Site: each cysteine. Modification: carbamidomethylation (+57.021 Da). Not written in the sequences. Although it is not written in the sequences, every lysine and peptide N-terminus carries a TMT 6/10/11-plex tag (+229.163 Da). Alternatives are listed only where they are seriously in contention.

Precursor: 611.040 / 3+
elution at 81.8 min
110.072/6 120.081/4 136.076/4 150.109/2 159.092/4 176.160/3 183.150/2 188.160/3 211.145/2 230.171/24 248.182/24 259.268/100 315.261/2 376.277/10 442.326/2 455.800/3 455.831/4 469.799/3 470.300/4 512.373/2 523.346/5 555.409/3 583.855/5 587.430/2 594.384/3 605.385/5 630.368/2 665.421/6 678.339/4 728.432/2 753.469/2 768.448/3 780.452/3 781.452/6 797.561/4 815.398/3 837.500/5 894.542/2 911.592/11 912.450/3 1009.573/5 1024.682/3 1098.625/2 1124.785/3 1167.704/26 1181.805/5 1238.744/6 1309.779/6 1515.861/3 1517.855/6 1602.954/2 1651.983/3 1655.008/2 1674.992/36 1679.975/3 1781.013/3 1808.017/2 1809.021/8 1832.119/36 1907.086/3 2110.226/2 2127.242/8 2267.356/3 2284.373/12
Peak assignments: 376.277 (y1), 523.346 (y2), 594.384 (y3), 665.421 (y4), 780.452 (y5), 469.799 (b4(2+)), 583.855 (b6(2+)), 728.432 (b9(2+)), 120.081 (imm(F)), 230.171 (tag ion)
Suggested sequence: FKGFIDAAFK (confidence 0.90)
PTMs: only the fixed ones
Elemental formula: C81[13C]12H142N15[15N]3O19
Explained intensity: 14%
Source protein: Putative ribosomal RNA large subunit methyltransferase YwbD (ywbD, P39587)
Protein positions: 349-358
Protein's organism: Bacillus subtilis
Measured neutral mass: 1830.098 Da

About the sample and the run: Sample from Bacillus subtilis PY79. Conditions of this sample: strain: PY79; material: mature spores; extract: high pH reversed-phase peptide fraction; fraction: 8. Digestion protease: trypsin. Note that the instrument was Orbitrap Fusion.